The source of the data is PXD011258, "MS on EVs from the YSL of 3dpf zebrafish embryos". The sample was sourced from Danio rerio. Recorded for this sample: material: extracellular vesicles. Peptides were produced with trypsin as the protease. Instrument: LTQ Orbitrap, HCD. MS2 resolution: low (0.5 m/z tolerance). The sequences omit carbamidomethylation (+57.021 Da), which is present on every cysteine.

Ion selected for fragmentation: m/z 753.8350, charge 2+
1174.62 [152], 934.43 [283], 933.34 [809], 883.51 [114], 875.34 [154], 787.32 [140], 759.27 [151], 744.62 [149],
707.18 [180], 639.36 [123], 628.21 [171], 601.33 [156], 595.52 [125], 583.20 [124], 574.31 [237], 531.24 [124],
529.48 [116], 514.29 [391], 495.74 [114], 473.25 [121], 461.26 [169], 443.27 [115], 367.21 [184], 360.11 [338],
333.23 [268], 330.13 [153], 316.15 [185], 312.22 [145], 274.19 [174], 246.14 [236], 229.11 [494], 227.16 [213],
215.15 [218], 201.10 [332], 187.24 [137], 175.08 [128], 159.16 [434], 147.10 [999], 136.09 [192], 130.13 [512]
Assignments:
147.10,y1
333.23,y2
707.18,y6
933.34,y8
215.15,b2
312.22,b3
443.27,b4
574.31,b5
1174.62,b11
130.13,y1-NH3
316.15,y2-NH3
531.24,y4-H2O
883.51,b8-H2O
187.24,a2
159.16,immonium W
934.43,y8 iso1
Peptide matches:
1. ITPMMPETGESWQ (prob. 0.99)
Molecular formula: C65H99N15O22S2
Matched intensity: 51%
Backbone bonds with an ion: 7 of 12
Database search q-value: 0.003
Taxon: Danio rerio
Peptide ends: one end was not made by the enzyme